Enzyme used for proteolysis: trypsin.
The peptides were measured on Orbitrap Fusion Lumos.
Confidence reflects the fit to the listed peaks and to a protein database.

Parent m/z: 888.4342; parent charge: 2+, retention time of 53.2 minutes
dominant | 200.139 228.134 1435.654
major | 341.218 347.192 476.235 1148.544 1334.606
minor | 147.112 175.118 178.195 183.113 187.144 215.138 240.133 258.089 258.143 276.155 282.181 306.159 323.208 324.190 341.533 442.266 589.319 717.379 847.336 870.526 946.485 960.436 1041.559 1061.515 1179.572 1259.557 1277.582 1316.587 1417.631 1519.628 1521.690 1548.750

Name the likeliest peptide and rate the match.
#1 NLLTGESDTQQIEAEK | 99%

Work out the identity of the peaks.
- y1, 147.112
- y2, 276.155
- y3, 347.192
- y4, 476.235
- y5, 589.319
- y6, 717.379
- y8, 946.485
- y9, 1061.515
- y10, 1148.544
- y11, 1277.582
- y12, 1334.606
- y13, 1435.654
- y14, 1548.750
- b2, 228.134
- b3, 341.218
- b4, 442.266
- y2-H2O, 258.143
- y12-H2O, 1316.587
- y13-H2O, 1417.631
- b3-H2O, 323.208
- b3-NH3, 324.190
- a2, 200.139
- int. LT-CO, 187.144
- int. LT, 215.138

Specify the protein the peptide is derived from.
Lipid scramblase CLPTM1L (CLPTM1L, Q96KA5), residues 142 to 157.

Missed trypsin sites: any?
The peptide contains none.